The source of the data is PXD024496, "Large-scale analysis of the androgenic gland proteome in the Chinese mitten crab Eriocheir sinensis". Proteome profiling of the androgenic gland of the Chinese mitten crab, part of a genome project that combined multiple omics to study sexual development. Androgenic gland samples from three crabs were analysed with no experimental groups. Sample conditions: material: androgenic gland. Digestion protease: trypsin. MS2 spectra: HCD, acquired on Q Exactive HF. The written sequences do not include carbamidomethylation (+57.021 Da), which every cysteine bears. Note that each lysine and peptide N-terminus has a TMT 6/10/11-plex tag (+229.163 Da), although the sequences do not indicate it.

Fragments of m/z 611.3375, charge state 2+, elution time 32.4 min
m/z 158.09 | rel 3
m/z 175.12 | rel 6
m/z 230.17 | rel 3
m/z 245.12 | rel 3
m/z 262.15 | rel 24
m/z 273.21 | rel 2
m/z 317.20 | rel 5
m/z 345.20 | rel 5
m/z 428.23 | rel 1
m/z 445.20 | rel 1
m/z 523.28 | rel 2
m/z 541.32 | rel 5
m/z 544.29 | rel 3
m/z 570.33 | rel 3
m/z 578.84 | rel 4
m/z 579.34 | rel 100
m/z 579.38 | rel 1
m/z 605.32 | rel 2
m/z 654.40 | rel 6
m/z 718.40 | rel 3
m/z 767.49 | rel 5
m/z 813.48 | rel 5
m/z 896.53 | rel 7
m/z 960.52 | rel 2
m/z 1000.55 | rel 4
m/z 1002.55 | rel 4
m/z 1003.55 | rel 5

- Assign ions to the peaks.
  y1 +R = 175.12 | y2 +S = 262.15 | b1 +D = 345.20 | b3 +M[+15.9949]L = 605.32 | b4 +I = 718.40 | b6 +LE = 960.52 | y1-NH3 = 158.09 | y2-NH3 = 245.12 | y7-CH4SO = 813.48 | b2-CH4SO = 428.23 | b3-CH4SO = 541.32 | b4-CH4SO = 654.40 | b5-CH4SO = 767.49 | b6-CH4SO = 896.53 | a1 = 317.20 | precursor-CH4SO 2+ = 579.34 | cleaved tag = 230.17

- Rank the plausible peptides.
  1) DM[+15.9949]LILESR (99%)

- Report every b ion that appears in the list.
  b1, b3, b4 and b6.

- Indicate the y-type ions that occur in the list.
  y1 and y2.